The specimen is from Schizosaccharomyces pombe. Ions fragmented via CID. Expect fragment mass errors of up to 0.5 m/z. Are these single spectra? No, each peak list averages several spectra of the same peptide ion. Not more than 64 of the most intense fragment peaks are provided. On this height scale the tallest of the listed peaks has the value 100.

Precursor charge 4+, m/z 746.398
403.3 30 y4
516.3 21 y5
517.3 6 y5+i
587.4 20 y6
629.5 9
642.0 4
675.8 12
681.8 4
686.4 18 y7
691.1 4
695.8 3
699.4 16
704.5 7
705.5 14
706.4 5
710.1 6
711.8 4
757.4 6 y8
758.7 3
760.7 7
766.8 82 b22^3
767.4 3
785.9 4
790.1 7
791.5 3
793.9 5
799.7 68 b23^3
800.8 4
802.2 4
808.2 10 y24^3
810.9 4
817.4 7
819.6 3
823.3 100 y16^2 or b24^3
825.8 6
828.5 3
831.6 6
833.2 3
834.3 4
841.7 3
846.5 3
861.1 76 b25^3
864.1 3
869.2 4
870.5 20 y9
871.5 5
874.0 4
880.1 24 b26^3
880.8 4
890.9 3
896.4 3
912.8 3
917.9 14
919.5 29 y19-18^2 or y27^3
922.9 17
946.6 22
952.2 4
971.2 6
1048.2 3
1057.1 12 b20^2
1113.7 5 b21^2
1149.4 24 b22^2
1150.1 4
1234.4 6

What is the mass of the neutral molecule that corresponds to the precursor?
2981.563 Da. Working: subtract the proton mass 1.00728 from the m/z, then multiply by 4.

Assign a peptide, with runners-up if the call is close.
INFSVFPGHQGGPHNHTITALAVALGQAK - 0.99

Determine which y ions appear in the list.
y4, y5, y6, y7, y8, y9 and y24.

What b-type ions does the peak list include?
b20, b21, b22, b23, b25 and b26.

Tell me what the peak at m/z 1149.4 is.
The m/z 1149.4 peak is b22^2, meaning the first 22 residues (INFSVFPGHQGGPHNHTITALA), charge 2+.